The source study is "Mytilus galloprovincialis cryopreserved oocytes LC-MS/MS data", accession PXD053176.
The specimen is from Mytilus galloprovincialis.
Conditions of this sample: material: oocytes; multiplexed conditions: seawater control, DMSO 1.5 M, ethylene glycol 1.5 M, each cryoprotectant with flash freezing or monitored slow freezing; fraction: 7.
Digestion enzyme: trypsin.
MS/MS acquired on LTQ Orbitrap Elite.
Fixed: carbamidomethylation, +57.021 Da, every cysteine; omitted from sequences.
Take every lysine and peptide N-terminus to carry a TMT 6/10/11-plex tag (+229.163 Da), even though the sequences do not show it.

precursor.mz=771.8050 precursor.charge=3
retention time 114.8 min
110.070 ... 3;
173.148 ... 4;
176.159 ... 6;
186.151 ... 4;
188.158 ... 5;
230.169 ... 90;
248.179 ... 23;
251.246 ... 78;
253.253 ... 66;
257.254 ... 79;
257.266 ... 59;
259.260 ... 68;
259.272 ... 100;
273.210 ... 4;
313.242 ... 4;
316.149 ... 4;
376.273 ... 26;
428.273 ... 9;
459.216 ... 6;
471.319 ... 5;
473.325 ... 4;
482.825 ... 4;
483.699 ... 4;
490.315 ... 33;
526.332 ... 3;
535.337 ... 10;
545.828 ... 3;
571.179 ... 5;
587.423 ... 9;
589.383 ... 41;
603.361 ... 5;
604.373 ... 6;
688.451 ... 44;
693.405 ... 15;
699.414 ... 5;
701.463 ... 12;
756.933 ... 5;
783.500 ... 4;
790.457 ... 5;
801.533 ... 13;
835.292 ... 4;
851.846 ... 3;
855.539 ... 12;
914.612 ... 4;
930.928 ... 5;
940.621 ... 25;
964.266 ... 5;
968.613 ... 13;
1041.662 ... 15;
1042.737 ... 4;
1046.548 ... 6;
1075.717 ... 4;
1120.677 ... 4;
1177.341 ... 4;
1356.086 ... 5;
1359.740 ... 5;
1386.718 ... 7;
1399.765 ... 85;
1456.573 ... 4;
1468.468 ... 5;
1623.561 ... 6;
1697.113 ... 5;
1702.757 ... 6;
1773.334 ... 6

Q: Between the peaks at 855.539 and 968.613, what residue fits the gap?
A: The gap equals 113.074 and corresponds to leucine or isoleucine (L/I), which has a residue mass of 113.084.

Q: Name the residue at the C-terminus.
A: Lysine, K.

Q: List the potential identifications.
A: KGGPGITQSDLLVVNK (secure)

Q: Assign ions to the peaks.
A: 376.27 -> y1, 490.32 -> y2, 589.38 -> y3, 688.45 -> y4, 801.53 -> y5, 914.61 -> y6, 587.42 -> b1, 701.46 -> b3, 855.54 -> b5, 428.27 -> b5++, 968.61 -> b6, 535.34 -> b7++, 756.93 -> b11++, 526.33 -> b7-H2O++, 940.62 -> a6, 316.15 -> internal SDL, 230.17 -> intact tag

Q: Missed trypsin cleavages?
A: 1 altogether: after K1.